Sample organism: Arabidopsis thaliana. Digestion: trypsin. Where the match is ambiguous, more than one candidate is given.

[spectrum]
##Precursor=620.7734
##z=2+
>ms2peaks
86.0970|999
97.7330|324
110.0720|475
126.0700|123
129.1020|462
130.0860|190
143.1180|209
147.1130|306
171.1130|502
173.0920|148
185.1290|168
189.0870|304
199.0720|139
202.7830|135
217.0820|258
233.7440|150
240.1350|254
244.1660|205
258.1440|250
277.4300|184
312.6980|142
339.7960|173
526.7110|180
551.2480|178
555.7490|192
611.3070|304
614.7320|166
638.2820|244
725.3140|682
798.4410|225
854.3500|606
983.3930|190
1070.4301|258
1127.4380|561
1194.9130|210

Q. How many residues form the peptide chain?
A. A total of 12 residues.

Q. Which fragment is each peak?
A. 147.11 y1, 551.25 y5, 638.28 y6, 725.31 y7, 854.35 y8, 983.39 y9, 1070.43 y10, 1127.44 y11, 171.11 b2, 258.14 b3, 129.10 y1-H2O, 130.09 y1-NH3, 526.71 y10-H2O^2, 240.14 b3-H2O, 143.12 a2, 189.09 internal-SE-CO, 199.07 internal-SE-H2O, 217.08 internal-SE, 86.10 imm(L/I)

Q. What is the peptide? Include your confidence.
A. LGSEESSGSMEK, probability 0.99